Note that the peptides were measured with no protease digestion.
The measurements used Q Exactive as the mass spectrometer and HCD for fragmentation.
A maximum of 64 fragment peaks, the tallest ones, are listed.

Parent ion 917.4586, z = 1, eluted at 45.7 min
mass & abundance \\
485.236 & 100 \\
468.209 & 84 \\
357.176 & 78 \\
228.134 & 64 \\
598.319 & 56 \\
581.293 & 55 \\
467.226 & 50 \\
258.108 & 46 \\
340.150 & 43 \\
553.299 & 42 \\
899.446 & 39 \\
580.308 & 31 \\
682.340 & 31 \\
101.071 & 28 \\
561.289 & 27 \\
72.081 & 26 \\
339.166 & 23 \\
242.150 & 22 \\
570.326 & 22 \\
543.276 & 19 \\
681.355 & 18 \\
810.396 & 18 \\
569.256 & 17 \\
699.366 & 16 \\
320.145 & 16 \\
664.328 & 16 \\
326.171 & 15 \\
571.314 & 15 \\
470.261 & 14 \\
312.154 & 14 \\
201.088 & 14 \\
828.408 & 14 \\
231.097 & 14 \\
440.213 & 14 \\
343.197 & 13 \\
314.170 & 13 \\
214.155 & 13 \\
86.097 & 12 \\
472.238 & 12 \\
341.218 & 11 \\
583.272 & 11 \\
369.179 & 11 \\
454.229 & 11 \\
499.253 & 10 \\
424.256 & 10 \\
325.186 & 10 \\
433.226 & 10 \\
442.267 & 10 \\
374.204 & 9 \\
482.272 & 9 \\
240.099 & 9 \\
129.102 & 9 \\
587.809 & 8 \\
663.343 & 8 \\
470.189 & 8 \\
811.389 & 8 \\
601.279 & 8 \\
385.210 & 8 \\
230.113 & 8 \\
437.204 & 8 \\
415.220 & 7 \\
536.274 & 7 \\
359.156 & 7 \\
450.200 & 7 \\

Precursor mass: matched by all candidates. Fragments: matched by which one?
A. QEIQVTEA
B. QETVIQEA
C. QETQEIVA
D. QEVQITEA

Candidate D: QEVQITEA. Matched b and y ions per candidate: 6 for A, 5 for B, 3 for C and 9 for D.

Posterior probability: 99%
Annotation:
ion	m/z
b4	485.236
b4-NH3	468.209
b3	357.176
int(VQ)	228.134
b5	598.319
b5-NH3	581.293
b4-H2O	467.226
b2	258.108
p-H2O	899.446
b5-H2O	580.308
b6-NH3	682.340
a1	101.071
y5	561.289
imm V	72.081
int(QI)	242.150
a5	570.326
y5-H2O	543.276
b6-H2O	681.355
b7-H2O	810.396
b6	699.366
y3	320.145
int(EVQI)	470.261
y2-H2O	201.088
b7	828.408
int(TE)	231.097
int(QIT)	343.197
int(QI-CO)	214.155
imm L/I	86.097
int(QITE)	472.238
int(VQI)	341.218
int(QIT-H2O)	325.186
y4	433.226
int(VQIT)	442.267
b7-NH3	811.389
a2	230.113
y4-H2O	415.220